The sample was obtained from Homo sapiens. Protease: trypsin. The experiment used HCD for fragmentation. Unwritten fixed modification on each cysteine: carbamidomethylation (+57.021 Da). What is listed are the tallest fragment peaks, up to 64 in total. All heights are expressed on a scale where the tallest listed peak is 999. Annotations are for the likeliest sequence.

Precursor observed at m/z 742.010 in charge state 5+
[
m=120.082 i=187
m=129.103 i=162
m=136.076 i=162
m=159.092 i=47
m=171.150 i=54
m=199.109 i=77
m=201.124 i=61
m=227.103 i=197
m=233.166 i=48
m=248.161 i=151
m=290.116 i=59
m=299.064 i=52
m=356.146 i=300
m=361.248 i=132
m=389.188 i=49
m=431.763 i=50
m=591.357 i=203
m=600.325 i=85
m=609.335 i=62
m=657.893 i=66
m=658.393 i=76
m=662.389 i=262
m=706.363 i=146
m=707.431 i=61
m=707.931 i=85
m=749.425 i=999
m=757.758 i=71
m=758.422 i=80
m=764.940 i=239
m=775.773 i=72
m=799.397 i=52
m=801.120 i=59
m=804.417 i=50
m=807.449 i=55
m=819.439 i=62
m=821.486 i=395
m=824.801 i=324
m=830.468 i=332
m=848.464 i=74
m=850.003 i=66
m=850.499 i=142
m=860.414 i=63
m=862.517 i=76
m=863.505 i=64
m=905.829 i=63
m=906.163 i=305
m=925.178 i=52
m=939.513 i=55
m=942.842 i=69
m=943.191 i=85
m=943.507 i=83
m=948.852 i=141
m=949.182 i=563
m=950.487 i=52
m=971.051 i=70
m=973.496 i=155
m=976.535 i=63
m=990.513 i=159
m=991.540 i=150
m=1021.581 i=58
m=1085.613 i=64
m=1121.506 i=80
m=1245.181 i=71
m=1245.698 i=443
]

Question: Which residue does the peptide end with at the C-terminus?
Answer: K = lysine.

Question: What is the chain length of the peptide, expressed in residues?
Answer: Peptide length = 34 residues.

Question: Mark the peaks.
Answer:
m/z 248.161: y2 +TK
m/z 361.248: y3 +L
m/z 591.357: y5 +MV
m/z 662.389: y6 +A
m/z 749.425: y7 +S
m/z 862.517: y8 +I
m/z 431.763: y8^2
m/z 991.540: y9 +E
m/z 609.335: y11^2 +PE
m/z 657.893: b11^2
m/z 707.431: b12^2 +V
m/z 764.940: b13^2 +D
m/z 821.486: b14^2 +I
m/z 850.003: b15^2 +G
m/z 971.051: b18^2 +GGQ
m/z 1021.581: b19^2 +T
m/z 1085.613: b20^2 +K
m/z 757.758: b21^3 +T
m/z 1245.181: b23^2 +FA
m/z 830.468: b23^3
m/z 905.829: b25^3 +PE
m/z 948.852: b26^3 +E
m/z 129.103: y1-H2O
m/z 600.325: y11-H2O^2
m/z 171.150: a2
m/z 199.109: internal-PE-CO
m/z 201.124: internal-IS
m/z 227.103: internal-PE
m/z 290.116: internal-SAM
m/z 356.146: internal-PEE
m/z 389.188: internal-SAMV
m/z 120.082: imm. F
m/z 136.076: imm. Y
m/z 658.393: b11^2 M+1
m/z 707.931: b12^2 M+1

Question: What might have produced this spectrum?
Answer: VVEKKTKPYIQVDIGGGQTKTFAPEEISAMVLTK
Posterior probability: 99%
Other contenders: none found

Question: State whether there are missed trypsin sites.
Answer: Yes: after K4, K5 and K20 (3 in all).

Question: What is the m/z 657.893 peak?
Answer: m/z 657.893 is identified as b11^2, representing the first 11 residues (VVEKKTKPYIQ), charge 2+.